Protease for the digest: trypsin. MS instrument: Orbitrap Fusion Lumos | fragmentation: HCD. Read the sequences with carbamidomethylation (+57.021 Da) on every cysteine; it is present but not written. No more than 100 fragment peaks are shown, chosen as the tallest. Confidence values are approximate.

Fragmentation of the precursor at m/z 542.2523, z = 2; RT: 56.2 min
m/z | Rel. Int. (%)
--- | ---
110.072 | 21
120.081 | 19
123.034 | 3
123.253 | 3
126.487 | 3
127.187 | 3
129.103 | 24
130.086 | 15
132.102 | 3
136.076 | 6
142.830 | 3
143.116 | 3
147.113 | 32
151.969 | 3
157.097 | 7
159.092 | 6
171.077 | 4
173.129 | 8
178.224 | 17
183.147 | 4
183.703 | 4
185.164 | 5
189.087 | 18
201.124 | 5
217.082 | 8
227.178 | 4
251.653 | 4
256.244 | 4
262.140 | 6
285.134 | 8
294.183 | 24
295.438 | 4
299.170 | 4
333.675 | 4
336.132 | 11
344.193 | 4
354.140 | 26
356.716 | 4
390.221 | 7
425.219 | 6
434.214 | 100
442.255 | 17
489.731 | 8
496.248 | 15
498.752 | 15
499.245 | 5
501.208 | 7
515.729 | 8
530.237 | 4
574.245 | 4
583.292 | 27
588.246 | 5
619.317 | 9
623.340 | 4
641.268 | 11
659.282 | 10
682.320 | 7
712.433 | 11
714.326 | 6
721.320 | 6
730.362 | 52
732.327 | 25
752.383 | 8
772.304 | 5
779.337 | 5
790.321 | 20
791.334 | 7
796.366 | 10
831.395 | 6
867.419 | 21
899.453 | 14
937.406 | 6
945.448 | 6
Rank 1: SEHFSAMFK
Reliability: confident, 99%
Modifications: none; Calculated monoisotopic mass: 1082.4855 Da; Precursor error: +4.2 ppm; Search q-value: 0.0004; Observed mass: 1082.490 Da; Stretches of unproven order: S1-E2
Labelled peaks:
147.113	y1
294.183	y2
425.219	y3
583.292	y5
730.362	y6
867.419	y7
434.214	y7 2+
217.082	b2
354.140	b3
501.208	b4
588.246	b5
659.282	b6
790.321	b7
937.406	b8
129.103	y1-H2O
130.086	y1-NH3
489.731	y8-H2O 2+
336.132	b3-H2O
641.268	b6-H2O
772.304	b7-H2O
189.087	a2
285.134	internal HF
110.072	H immonium
120.081	F immonium